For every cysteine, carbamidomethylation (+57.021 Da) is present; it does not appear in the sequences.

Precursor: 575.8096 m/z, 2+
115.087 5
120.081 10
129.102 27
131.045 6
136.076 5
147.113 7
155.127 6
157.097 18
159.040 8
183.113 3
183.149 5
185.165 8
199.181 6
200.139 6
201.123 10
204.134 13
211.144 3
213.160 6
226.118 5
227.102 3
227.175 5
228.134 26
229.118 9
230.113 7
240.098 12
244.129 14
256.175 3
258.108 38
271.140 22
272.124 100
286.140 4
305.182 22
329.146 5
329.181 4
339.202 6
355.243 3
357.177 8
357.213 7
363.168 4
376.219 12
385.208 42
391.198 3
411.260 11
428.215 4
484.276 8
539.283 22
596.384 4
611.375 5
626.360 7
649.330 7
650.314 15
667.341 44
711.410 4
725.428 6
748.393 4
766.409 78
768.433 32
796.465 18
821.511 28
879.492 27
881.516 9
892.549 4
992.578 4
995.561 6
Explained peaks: y1 +K = 147.11; y2 +G = 204.13; y3 +T = 305.18; y4 +A = 376.22; y5 +Y = 539.28; y6 +Q = 667.34; y7 +V = 766.41; y8 +L = 879.49; y9 +L = 992.58; b1 +[Carbamyl]-D = 159.04; b2 +L = 272.12; b3 +L = 385.21; b4 +V = 484.28; y1-H2O = 129.10; y6-H2O = 649.33; y6-NH3 = 650.31; y7-H2O = 748.39; a1 = 131.05; a2 = 244.13; a3 = 357.21; LV-CO internal = 185.17; LL-CO internal = 199.18; VQ-CO internal = 200.14; LV internal = 213.16; LL internal = 227.18; VQ internal = 228.13; ATG internal = 230.11; QYA internal = 363.17; VQY internal = 391.20; imm. Y = 136.08
Interpretation: [Carbamyl]-DLLVQYATGK (prob. 99%)
Mods: carbamylation on the N-terminus; Chemical formula: C51H83N13O17; Matched intensity: 63%; Bond coverage: 9 of 9; Measured neutral mass: 1149.605 Da; Order not fixed by the main ion series: none

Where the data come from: In terms of species, the sample is from Homo sapiens. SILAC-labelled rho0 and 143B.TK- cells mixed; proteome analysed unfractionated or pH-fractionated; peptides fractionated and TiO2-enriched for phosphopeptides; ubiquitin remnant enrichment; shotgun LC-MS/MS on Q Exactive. Experimental condition: material: cells; strain: 143B.TK- and its rho0 derivative (mixed); method: SILAC labelling, Q Exactive; silac mix: rho0 cells versus parental 143B.TK- cells. Protein digestion was performed with trypsin. Fragmentation was done with HCD.